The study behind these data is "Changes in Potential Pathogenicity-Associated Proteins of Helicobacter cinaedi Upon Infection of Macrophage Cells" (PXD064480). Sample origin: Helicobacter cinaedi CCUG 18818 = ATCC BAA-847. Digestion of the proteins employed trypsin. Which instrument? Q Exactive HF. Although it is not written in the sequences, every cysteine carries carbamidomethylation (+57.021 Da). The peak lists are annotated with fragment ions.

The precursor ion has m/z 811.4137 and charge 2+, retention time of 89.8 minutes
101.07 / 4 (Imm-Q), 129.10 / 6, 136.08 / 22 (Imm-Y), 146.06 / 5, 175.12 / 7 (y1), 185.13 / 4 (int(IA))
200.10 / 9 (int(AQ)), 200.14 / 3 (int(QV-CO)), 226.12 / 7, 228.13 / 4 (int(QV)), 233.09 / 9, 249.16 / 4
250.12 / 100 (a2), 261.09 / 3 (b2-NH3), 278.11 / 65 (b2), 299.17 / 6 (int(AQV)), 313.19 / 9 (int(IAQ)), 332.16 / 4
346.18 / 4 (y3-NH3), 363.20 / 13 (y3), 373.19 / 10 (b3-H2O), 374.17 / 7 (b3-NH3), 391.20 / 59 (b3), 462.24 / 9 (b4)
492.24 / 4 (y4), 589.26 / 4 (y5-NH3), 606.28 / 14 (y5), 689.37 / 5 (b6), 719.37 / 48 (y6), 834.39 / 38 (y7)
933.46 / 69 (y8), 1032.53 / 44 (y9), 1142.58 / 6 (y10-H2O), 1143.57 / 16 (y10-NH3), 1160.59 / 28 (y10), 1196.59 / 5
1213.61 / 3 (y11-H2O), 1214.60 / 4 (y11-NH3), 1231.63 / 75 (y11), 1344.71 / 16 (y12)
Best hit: NYIAQVVDINETSR, probability 0.99
Mods: none | Mass error: +1.3 ppm | Backbone bonds with an ion: 11 of 13 | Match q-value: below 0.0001 | Precursor neutral mass: 1620.813 Da | Order not fixed by the main ion series: N1-Y2, T12-S13